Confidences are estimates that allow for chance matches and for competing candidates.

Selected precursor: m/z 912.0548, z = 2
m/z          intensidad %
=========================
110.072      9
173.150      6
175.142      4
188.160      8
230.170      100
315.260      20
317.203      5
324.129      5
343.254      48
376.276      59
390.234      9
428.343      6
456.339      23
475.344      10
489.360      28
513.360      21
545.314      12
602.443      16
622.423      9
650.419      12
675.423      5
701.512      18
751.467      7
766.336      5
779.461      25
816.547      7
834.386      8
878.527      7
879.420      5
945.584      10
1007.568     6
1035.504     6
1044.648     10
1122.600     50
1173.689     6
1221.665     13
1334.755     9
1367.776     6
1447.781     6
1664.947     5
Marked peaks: {"y1": 376.276, "y2": 489.360, "y3": 602.443, "y4": 701.512, "y5": 816.547, "y6": 945.584, "y7": 1044.648, "y8": 1173.689, "y10": 1367.776, "b1": 343.254, "b2": 456.339, "b3": 513.360, "b4": 650.419, "b5": 779.461, "b6": 878.527, "b7": 1007.568, "b8": 1122.600, "b9": 1221.665, "b10": 1334.755, "a1": 315.260, "a2": 428.343, "a4": 622.423, "a5": 751.467, "GHE internal": 324.129, "H immonium": 110.072, "whole tag": 230.170}
Shortlist:
1. [+229.1629]-LLGHEVEDVIIK[+229.1629] [confident, 99%]
Elemental formula: C78[13C]8H145N17[15N]2O23
Calculated mass: 1822.0970 Da
Mass error: -1.1 ppm
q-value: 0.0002
Protein match: Regulator of nonsense transcripts 1 (UPF1, Q92900)
Protein positions: 456-467
Protein's organism: Homo sapiens
Neutral mass: 1822.095 Da

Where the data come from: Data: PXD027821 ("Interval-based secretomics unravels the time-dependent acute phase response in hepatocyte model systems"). The sample was prepared from Homo sapiens. The proteins underwent trypsin digestion. Spectrometer: Q Exactive.